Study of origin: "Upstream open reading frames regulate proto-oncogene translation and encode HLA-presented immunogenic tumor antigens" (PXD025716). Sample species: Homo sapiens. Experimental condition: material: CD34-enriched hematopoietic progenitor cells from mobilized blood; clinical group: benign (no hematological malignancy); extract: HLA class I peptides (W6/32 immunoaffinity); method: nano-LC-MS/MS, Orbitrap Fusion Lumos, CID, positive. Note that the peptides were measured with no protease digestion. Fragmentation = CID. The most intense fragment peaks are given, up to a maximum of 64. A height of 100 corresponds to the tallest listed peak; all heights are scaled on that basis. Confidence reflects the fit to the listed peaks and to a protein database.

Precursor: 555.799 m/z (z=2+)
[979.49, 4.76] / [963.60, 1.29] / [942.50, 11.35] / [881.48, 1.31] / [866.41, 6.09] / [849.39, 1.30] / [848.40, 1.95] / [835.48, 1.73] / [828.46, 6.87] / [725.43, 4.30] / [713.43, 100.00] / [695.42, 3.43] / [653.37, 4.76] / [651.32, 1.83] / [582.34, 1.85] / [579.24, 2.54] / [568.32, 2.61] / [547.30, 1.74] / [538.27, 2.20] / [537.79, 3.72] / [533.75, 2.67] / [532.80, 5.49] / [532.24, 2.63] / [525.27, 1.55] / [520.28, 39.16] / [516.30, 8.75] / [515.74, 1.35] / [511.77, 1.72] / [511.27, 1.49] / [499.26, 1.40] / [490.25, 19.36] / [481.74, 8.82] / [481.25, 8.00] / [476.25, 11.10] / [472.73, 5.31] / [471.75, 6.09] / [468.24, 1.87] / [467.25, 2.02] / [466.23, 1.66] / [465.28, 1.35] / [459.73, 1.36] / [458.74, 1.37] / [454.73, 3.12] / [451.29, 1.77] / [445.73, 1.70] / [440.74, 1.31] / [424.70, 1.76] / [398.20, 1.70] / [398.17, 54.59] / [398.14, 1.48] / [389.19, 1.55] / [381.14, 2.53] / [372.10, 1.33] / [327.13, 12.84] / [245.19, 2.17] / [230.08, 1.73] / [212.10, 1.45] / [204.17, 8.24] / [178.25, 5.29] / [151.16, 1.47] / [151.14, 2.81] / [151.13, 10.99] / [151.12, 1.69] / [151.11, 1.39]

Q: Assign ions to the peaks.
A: 245.19 -> y2 +LL, 713.43 -> y7, 828.46 -> y8 +D, 942.50 -> y9 +N, 471.75 -> y9²⁺, 520.28 -> y10²⁺ +P, 398.17 -> b4, 651.32 -> b6 +PR, 866.41 -> b9 +GGT, 979.49 -> b10 +L, 490.25 -> b10²⁺, 695.42 -> y7-H2O, 511.27 -> y10-H2O²⁺, 381.14 -> b4-NH3, 848.40 -> b9-H2O, 849.39 -> b9-NH3, 424.70 -> b9-H2O²⁺, 481.25 -> b10-H2O²⁺, 481.74 -> b10-NH3²⁺, 212.10 -> PN internal, 230.08 -> ND internal, 327.13 -> PND internal, 582.34 -> PRGGTL internal, 511.77 -> y10-H2O²⁺+i

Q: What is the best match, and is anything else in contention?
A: {"APNDPRGGTLL": "99%"}

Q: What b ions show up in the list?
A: b4, b6, b9 and b10.

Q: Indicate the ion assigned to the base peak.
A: What appears at m/z 713.43 is y7, namely the last 7 residues (PRGGTLL), charge 1+.

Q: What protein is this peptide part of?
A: Cleavage stimulation factor subunit 2 (CSTF2, P33240), residues 325 to 335 (shared; other genes: 1).

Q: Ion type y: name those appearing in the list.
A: y2, y7, y8, y9 and y10.